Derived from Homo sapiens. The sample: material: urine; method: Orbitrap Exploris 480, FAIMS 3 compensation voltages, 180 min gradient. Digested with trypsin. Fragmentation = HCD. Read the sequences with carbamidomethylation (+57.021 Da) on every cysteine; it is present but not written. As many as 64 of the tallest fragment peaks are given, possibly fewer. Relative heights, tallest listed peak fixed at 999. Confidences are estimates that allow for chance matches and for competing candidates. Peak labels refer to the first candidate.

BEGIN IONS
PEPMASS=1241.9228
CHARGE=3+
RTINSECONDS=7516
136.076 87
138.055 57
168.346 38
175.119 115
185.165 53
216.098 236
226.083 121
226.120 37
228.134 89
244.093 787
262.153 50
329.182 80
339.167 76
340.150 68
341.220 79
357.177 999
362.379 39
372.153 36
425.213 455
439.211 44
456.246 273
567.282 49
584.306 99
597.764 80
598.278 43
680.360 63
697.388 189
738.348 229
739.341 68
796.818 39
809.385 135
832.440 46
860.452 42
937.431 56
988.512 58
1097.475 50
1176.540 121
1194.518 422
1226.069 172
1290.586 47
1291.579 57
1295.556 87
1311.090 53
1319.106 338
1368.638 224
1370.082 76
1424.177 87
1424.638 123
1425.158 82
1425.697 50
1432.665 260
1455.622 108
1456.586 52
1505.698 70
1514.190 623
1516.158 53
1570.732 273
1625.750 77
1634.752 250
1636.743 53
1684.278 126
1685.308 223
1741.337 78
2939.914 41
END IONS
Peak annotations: y1 +R at 175.119 | y2 +S at 262.153 | y3 +Y at 425.213 | y6 +PTN[Deamidated] at 738.348 | y7 +A at 809.385 | y8 +Q at 937.431 | y9 +C at 1097.475 | y10 +P at 1194.518 | y10^2 at 597.764 | y11 +T at 1295.556 | y12 +C at 1455.622 | y19^2 at 1176.540 | y20^2 +V at 1226.069 | y21^2 +E at 1290.586 | y22^2 +G at 1319.106 | y23^2 +V at 1368.638 | y24^2 +Q at 1432.665 | y25^2 +Y at 1514.190 | y26^2 +L at 1570.732 | y27^2 +Q at 1634.752 | y28^2 +V at 1684.278 | b2 +NE at 244.093 | b3 +L at 357.177 | b4 +V at 456.246 | b5 +Q at 584.306 | b6 +L at 697.388 | b7 +Y at 860.452 | b8 +Q at 988.512 | y25-17^2 at 1505.698 | y27-18^2 at 1625.750 | b2-18 at 226.083 | b3-18 at 339.167 | b3-17 at 340.150 | b4-17 at 439.211 | b5-17 at 567.282 | b6-17 at 680.360 | a2 at 216.098 | a3 at 329.182 | int(VQ) at 228.134 | int(LVQ) at 341.220 | immonium Y at 136.076
Proposed peptide: NELVQLYQVGEVRPFYYGLCTPCQAPTN[Deamidated]YSR 0.98
PTMs: deamidation on N28
Molecular formula: C166H247N43O51S2
Mass error: -0.9 ppm
Explained intensity: 84%
Cleavages seen: 21 of 30
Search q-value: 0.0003
Protein's organism: Homo sapiens
Neutral mass: 3722.747 Da